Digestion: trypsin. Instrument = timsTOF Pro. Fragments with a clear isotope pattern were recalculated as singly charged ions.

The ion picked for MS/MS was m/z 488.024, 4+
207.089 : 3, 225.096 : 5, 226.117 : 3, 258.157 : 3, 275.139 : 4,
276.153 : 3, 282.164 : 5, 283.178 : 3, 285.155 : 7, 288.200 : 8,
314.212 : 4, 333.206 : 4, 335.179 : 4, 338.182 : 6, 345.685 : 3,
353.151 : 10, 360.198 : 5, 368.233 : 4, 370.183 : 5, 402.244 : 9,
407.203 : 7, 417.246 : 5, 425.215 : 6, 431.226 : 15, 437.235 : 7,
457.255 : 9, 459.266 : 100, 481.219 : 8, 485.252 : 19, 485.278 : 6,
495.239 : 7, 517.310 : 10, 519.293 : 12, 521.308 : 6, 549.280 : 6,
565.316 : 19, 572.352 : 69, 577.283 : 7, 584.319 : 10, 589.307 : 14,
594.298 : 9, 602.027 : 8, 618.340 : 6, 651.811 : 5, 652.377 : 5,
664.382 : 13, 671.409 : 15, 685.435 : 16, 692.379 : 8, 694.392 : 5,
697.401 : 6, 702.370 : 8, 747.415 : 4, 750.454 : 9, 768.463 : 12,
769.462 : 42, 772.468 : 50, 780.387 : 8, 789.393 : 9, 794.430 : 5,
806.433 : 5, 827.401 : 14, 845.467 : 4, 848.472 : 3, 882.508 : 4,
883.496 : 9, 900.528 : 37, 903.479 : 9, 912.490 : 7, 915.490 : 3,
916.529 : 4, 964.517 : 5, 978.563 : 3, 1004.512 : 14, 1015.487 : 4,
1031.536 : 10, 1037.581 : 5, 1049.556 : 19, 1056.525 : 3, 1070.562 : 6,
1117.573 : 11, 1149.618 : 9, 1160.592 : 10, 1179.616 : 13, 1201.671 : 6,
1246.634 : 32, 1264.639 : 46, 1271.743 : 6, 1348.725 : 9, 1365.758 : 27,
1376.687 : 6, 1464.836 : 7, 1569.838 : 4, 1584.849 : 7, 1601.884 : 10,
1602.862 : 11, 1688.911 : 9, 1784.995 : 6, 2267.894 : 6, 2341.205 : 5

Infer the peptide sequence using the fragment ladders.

A neutral mass of 1948.067 Da follows from the precursor at m/z 488.024 with charge 4+.

y series (read from the C-terminus; start 19.018, water plus a proton):
y2 288.200: +269.182 = possibly L/I + R (order not shown)
y3 402.244: +114.044 = N
y4 459.266: +57.022 = G
y5 572.352: +113.086 = L/I
y6 685.435: +113.083 = L/I
y7 772.468: +87.033 = S
y8 900.528: +128.060 = Q
y9 1037.581: +137.053 = H
y? 1365.758: +328.177 = unidentified residues
y? 1464.836: +99.078 = V
y? 1601.884: +137.048 = H
y? 1688.911: +87.027 = S
Step from the final y ion to the whole peptide (MH+): 260.16 = possibly F + L/I (order not shown)

b ladder from the N-terminus, baseline proton = 1.007:
b? 485.252: +484.245 = unidentified residues
b? 584.319: +99.067 = V
b? 697.401: +113.082 = L/I
b? 912.490: +215.089 = possibly N + T, or Q + S (order not shown)
b? 1049.556: +137.066 = H
b? 1264.639: +215.083 = possibly N + T, or Q + S (order not shown)

That gives <260.16>SHVL<215.089>HQSLLGN<269.182>; these steps do not settle the rest. Any L could be I.

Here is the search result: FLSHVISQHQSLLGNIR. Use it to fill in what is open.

260.16 Da is FL, whose residues add up to 260.152.
215.089 Da is SQ, whose residues add up to 215.091.
269.182 Da is IR, whose residues add up to 269.185.
Peptide mass: 1948.064 Da (calculated).

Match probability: 99%
Fragment assignments: 207.089 -> int. SH-18, 225.096 -> int. SH, 285.155 -> int. LGN, 288.200 -> y2, 338.182 -> int. LSH, 402.244 -> y3, 457.255 -> a4, 459.266 -> y4, 485.252 -> b4, 519.293 -> y9^2, 572.352 -> y5, 584.319 -> b5, 589.307 -> b10^2, 685.435 -> y6, 697.401 -> b6, 772.468 -> y7, 882.508 -> y8-18, 883.496 -> y8-17, 900.528 -> y8, 912.490 -> b8, 1031.536 -> b9-18, 1037.581 -> y9, 1049.556 -> b9, 1160.592 -> b10-17, 1246.634 -> b11-18, 1264.639 -> b11, 1348.725 -> y12-17, 1365.758 -> y12, 1464.836 -> y13, 1584.849 -> y14-17, 1601.884 -> y14, 1688.911 -> y15, 1784.995 -> y16-17